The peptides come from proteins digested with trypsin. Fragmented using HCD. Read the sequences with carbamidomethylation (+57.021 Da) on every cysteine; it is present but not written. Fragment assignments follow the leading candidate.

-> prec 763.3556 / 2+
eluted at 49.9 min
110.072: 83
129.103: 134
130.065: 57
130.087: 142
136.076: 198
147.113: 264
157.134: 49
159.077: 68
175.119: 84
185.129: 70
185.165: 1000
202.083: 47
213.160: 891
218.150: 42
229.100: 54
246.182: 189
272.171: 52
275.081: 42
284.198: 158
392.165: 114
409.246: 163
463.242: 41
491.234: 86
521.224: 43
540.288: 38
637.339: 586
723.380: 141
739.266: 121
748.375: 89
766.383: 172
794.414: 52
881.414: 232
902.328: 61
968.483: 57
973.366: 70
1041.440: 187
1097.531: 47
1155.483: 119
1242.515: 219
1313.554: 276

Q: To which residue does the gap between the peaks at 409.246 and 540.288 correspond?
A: The two peaks differ by 131.042; this matches methionine (M), residue mass 131.040.

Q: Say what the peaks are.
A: 147.113: y1 +K | 246.182: y2 +V | 409.246: y3 +Y | 540.288: y4 +M | 637.339: y5 +P | 766.383: y6 +E | 881.414: y7 +D | 1041.440: y8 +C | 521.224: y8++ | 1155.483: y9 +N | 1242.515: y10 +S | 1313.554: y11 +A | 213.160: b2 +VL | 284.198: b3 +A | 129.103: y1-H2O | 130.087: y1-NH3 | 748.375: y6-H2O | 185.165: a2 | 157.134: int LA-CO | 159.077: int AS | 185.129: int LA | 202.083: int SN | 229.100: int PM | 275.081: int NC | 392.165: int PMY | 491.234: int PMYV | 136.076: Imm-Y

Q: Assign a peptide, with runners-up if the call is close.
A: VLASNCDEPMYVK 99%

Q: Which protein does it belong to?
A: Small ribosomal subunit protein eS12 (RPS12, P25398), residues 51 to 63.

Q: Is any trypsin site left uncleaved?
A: There are none.

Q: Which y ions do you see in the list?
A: y1, y2, y3, y4, y5, y6, y7, y8, y9, y10 and y11.